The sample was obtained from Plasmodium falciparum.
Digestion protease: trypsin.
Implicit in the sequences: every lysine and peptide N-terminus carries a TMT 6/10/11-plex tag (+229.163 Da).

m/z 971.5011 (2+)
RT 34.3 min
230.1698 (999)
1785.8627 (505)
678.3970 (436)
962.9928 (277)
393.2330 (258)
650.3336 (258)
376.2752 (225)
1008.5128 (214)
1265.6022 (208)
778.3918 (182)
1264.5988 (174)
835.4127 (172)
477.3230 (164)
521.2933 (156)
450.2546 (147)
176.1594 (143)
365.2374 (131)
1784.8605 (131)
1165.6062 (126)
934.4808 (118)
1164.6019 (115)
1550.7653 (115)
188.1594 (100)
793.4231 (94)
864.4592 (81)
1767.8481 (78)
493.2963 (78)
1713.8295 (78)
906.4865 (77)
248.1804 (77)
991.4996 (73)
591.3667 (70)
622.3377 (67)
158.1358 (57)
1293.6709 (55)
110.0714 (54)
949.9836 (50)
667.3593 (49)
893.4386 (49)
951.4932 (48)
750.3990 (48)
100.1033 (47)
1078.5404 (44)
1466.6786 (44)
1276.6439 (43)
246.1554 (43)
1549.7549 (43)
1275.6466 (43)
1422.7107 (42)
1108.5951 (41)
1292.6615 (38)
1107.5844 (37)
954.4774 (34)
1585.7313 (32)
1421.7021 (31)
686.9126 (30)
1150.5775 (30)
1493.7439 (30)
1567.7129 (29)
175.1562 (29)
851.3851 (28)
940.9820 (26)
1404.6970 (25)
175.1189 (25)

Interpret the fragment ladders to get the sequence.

Converting the precursor at m/z 971.5011 (2+) to neutral mass gives 1940.988 Da.

In the y series, reading runs from the C-terminus and begins at water plus a proton (19.018):
y1 376.2752: +357.2574 = K(+229.16)
y2 477.3230: +101.0478 = T
y3 591.3667: +114.0437 = N
y4 678.3970: +87.0303 = S
y5 793.4231: +115.0261 = D
y6 864.4592: +71.0361 = A
y7 951.4932: +87.0340 = S
y8 1008.5128: +57.0196 = G
y9 1107.5844: +99.0716 = V
y10 1164.6019: +57.0175 = G
y11 1292.6615: +128.0596 = Q
y12 1421.7021: +129.0406 = E
y? 1549.7549: +128.0528 = a mass that would fit Q, or A + G
Delta (MH+ - last y): 392.24 = Y with the terminal +229.16

b series read N-terminus first; origin at a proton (1.007):
b1 393.2330: +392.2257 = Y with the terminal +229.16
b2 450.2546: +57.0216 = G
b3 521.2933: +71.0387 = A
b4 650.3336: +129.0403 = E
b5 778.3918: +128.0582 = Q
b6 835.4127: +57.0209 = G
b7 934.4808: +99.0681 = V
b8 991.4996: +57.0188 = G
b9 1078.5404: +87.0408 = S
b11 1264.5988: +186.0584 = a mass that would fit A + D, or E + G

The matched peptide reads YGAEQGVGSADSNTK and has a calculated mass of 1940.985 Da.

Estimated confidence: firm, 99%
Fragment assignments: y1 376.28; y2 477.32; y3 591.37; y4 678.40; y5 793.42; y6 864.46; y7 951.49; y8 1008.51; y9 1107.58; y10 1164.60; y11 1292.66; y12 1421.70; y14 1549.75; b1 393.23; b2 450.25; b3 521.29; b4 650.33; b5 778.39; b6 835.41; b7 934.48; b8 991.50; b9 1078.54; b11 1264.60; y11-NH3 1275.65; a1 365.24; a3 493.30; a4 622.34; a5 750.40; a7 906.49; p-NH3++ 962.99; tag ion 230.17; y9 isotope 1108.60; y10 isotope 1165.61; b11 isotope 1265.60; y11-NH3 isotope 1276.64; y11 isotope 1293.67; y12 isotope 1422.71